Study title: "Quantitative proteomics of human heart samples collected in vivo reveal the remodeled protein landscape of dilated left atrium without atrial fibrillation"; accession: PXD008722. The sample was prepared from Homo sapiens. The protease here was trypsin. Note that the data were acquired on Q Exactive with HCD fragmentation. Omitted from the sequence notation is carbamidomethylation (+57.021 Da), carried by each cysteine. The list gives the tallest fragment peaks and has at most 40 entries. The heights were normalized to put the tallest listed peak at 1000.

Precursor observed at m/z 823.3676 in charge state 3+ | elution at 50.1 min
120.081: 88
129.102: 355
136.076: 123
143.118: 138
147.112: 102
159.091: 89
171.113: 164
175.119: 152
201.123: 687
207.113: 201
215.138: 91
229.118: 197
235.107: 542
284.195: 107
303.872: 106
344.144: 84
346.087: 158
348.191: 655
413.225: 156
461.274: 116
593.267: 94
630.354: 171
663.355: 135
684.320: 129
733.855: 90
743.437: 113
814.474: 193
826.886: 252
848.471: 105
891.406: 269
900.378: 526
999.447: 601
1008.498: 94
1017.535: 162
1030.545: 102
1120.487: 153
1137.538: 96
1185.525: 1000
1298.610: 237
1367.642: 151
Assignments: y1 +R (175.119) | y6 (663.355) | y8 +GK (848.471) | y9 +C (1008.498) | y10 +E (1137.538) | y12 +TE (1367.642) | y12++ (684.320) | y13++ +V (733.855) | y15++ +GE (826.886) | y16++ +E (891.406) | y20++ (1120.487) | b2 +DI (229.118) | b3 +D (344.144) | a2 (201.123) | int(DDD) (346.087) | imm(F) (120.081)
Ranked matches: {"DIDDDLEGEVTEECGKFGAVNR": "99%"}
Mods: only the fixed ones
Theoretical neutral mass: 2467.0809 Da
Bond coverage: 11 of 21
Protein's organism: Homo sapiens
Precursor neutral mass: 2467.081 Da
Stretches of unproven order: D1-I2, D4-L6, G8-E9, T11-E12, G15-K16, F17-N21